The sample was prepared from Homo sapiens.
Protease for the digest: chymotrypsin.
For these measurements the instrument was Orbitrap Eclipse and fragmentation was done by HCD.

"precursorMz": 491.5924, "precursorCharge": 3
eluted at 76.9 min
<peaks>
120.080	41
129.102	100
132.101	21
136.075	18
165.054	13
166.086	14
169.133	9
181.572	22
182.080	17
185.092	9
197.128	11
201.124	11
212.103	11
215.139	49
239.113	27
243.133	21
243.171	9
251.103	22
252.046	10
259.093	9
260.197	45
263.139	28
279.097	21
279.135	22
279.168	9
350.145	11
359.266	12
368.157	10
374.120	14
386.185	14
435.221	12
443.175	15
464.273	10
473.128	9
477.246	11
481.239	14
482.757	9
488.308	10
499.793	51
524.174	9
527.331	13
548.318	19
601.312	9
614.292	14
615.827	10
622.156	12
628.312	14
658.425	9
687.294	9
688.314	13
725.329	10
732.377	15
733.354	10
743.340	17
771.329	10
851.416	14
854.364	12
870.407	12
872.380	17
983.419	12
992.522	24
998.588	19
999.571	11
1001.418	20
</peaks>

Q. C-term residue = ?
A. L/I = leucine or isoleucine.

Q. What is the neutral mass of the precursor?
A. Evaluating 3 × (m/z − 1.00728) gives 1471.755 Da.

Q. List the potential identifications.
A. LETHFLDEEVKL
Confidence: 99%

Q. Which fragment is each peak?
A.
  215.139 a2
  260.197 y2
  120.080 immonium F
  992.522 y8
  243.133 b2
  132.101 y1
  732.377 y6
  481.239 b4
  374.120 DEE internal
  386.185 THF internal
  628.312 b5
  359.266 y3
  350.145 ETH-H2O internal
  615.827 y10²⁺
  488.308 y4
  368.157 ETH internal
  243.171 y2-NH3

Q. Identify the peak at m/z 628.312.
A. It is b5 at m/z 628.312: the first 5 residues (LETHF), charge 1+.